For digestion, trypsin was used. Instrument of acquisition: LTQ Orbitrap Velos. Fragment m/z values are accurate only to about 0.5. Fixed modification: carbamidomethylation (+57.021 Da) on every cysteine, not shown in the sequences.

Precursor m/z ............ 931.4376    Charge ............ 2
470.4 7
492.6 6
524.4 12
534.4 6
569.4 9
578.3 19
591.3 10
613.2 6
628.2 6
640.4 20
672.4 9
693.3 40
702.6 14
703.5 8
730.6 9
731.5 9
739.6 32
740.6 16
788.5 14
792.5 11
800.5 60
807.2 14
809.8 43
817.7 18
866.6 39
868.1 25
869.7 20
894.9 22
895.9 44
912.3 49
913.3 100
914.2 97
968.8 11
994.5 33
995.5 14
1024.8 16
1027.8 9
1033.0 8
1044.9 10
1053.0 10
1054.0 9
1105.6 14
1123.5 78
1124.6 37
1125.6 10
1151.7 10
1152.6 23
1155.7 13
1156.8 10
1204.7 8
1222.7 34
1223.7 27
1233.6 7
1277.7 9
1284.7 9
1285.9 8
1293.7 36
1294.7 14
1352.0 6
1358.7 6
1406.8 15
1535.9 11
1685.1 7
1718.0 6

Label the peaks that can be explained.
* 578.3 = y6
* 693.3 = y7 +D
* 792.5 = y8 +V
* 994.5 = y10 +DS
* 1123.5 = y11 +E
* 1222.7 = y12 +V
* 1293.7 = y13 +A
* 1406.8 = y14 +I
* 817.7 = y16 2+ +VQ
* 569.4 = b5
* 640.4 = b6 +A
* 739.6 = b7 +V
* 1284.7 = b12
* 1105.6 = y11-H2O
* 1204.7 = y12-H2O
* 1151.7 = b11-H2O
* 1152.6 = b11-NH3
* 740.6 = b7 isotope
* 995.5 = y10 isotope
* 1124.6 = y11 isotope
* 1223.7 = y12 isotope
* 1285.9 = b12 isotope
* 1294.7 = y13 isotope

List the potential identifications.
DLVQIAVEDSVDSDDGGK, probability 0.99

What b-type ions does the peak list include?
b5, b6, b7 and b12.

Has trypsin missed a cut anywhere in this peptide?
No missed cleavages.